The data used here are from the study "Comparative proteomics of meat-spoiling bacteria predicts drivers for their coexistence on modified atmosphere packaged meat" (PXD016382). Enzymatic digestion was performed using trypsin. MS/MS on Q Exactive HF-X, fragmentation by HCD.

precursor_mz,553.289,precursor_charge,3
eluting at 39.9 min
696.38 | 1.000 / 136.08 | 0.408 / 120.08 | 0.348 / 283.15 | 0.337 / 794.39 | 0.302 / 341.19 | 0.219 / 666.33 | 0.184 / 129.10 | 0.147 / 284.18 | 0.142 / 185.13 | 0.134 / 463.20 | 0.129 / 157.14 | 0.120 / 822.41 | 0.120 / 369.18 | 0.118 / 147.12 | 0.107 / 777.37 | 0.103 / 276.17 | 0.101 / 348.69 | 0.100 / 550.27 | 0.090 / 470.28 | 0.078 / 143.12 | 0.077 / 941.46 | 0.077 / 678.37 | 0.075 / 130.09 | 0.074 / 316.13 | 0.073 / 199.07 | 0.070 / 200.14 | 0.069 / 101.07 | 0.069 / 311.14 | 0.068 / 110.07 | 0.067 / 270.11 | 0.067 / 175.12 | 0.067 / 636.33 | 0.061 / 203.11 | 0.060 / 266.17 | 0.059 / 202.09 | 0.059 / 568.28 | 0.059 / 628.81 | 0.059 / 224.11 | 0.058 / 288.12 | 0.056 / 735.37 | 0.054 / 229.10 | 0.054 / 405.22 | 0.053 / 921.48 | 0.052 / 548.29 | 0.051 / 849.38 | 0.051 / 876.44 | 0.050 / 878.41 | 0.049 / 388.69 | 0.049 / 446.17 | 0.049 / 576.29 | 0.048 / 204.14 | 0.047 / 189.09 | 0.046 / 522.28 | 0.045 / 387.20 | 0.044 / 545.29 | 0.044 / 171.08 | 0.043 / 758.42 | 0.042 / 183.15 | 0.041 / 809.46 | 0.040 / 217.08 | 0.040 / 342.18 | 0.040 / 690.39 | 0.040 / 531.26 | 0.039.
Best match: ESAVFSNNIPESVHK, probability 0.99
Modifications: none
Formula: C72H112N20O25
Theoretical neutral mass: 1656.8107 Da
Explained intensity: 46%
Bonds covered: 8 of 14
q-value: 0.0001
From protein: Oligopeptidase F (pepF, A0A1D2KUE0)
Residues: 257-271
Neutral mass: 1656.845 Da
Stretches of unproven order: E1-S2, F5-N8, P10-E11, S12-V13
What each peak is:
- imm(H), 110.07
- imm(F), 120.08
- y1-H2O, 129.10
- y1-NH3, 130.09
- y1, 147.12
- a2, 189.09
- b2-H2O, 199.07
- b2, 217.08
- y2-H2O, 266.17
- b3-H2O, 270.11
- y2, 284.18
- b3, 288.12
- int. SNN, 316.13
- int. NNI, 342.18
- y6²⁺, 348.69
- b4-H2O, 369.18
- b4, 387.20
- int. FSNN, 463.20
- y4, 470.28
- int. PESVH, 550.27
- y11²⁺, 636.33
- y6-H2O, 678.37
- y6, 696.38
- y7, 809.46
- b8, 849.38